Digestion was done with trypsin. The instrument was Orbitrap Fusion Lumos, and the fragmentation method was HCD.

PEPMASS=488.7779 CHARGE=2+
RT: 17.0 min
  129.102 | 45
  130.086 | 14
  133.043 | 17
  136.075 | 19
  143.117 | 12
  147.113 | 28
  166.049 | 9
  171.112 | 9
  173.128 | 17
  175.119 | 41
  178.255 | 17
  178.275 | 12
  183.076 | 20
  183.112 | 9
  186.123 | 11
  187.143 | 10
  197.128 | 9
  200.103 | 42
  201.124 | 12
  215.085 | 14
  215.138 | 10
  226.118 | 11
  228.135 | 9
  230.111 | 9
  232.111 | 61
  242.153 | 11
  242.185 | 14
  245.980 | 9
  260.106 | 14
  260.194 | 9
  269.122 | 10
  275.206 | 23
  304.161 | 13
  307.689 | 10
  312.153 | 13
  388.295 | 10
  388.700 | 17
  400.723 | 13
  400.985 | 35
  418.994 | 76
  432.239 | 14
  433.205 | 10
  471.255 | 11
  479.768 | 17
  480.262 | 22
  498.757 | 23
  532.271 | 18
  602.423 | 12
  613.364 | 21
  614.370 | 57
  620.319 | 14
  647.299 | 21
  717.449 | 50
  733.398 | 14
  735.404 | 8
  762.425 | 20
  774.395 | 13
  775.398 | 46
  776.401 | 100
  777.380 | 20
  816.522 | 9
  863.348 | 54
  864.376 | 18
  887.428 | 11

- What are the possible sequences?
  C(+57.02)VDTILKK
P(correct): 99%

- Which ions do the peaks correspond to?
    129.102 y1-H2O
  130.086 y1-NH3
  133.043 a1
  147.113 y1
  232.111 a2
  260.106 b2
  275.206 y2
  388.295 y3
  479.768 precursor-H2O 2+
  480.262 precursor-NH3 2+
  602.423 y5
  717.449 y6
  816.522 y7

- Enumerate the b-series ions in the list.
  b2.

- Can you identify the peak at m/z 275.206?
  Identity of m/z 275.206: y2 - the last 2 residues (KK), charge 1+.